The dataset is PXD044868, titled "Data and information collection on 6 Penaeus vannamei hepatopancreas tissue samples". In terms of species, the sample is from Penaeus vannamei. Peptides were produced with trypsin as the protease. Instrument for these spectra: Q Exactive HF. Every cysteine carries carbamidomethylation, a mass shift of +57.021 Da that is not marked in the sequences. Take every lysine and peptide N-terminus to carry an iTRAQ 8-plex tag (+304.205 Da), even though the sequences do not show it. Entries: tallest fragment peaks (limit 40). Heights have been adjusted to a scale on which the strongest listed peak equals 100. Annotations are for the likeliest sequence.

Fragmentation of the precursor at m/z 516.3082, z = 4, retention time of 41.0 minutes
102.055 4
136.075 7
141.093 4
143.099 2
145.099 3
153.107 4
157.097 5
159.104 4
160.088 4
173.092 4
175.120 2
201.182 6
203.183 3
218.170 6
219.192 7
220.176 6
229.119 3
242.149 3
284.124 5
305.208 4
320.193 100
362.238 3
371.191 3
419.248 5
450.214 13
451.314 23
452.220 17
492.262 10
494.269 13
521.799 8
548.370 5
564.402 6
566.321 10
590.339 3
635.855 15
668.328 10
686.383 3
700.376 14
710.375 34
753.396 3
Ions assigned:
102.055  Imm-E
451.314  y1
521.799  b7(2+)
564.402  y2
635.855  b9(2+)
700.376  b10(2+)
Leading candidate: ARPGLQDLDEVIK - 0.90
Molecular formula: C77[13C]14H156N24[15N]2O27; Share of listed intensity explained: 19%; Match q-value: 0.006